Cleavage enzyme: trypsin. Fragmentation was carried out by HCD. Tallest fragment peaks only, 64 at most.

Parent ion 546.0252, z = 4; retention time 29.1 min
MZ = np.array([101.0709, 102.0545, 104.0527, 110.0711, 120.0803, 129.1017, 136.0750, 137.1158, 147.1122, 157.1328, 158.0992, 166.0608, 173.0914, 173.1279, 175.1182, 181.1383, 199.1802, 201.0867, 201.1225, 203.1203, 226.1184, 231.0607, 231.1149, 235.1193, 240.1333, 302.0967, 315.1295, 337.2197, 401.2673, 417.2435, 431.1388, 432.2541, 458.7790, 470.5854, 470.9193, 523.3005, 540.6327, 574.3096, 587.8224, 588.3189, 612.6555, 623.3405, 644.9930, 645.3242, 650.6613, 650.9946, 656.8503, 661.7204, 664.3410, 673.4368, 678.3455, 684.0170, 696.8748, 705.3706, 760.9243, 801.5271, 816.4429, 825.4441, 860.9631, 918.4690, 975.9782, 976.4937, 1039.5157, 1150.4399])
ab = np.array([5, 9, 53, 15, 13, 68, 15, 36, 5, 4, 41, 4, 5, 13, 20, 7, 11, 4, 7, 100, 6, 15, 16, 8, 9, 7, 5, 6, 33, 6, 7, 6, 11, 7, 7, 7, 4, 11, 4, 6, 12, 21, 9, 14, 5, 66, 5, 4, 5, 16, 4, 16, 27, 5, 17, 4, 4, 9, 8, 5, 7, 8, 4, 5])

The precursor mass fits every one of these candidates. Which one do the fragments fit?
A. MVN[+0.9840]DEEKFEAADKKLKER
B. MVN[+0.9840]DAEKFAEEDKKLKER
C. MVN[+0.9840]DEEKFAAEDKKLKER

Choice B (MVN[+0.9840]DAEKFAEEDKKLKER).

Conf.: 98%
Explained peaks:
175.1182 y1
432.2541 y3
673.4368 y5
337.2197 y5^2
801.5271 y6
401.2673 y6^2
458.7790 y7^2
523.3005 y8^2
587.8224 y9^2
623.3405 y10^2
696.8748 y11^2
760.9243 y12^2
825.4441 y13^2
860.9631 y14^2
574.3096 y14^3
918.4690 y15^2
612.6555 y15^3
650.9946 y16^3
684.0170 y17^3
231.1149 b2
816.4429 y13-18^2
203.1203 a2
173.0914 internal AE-28
201.0867 internal AE
231.0607 internal N[+0.9840]D
302.0967 internal N[+0.9840]DA
431.1388 internal N[+0.9840]DAE
102.0545 Imm-E
104.0527 Imm-M
120.0803 Imm-F
588.3189 y9^2 M+1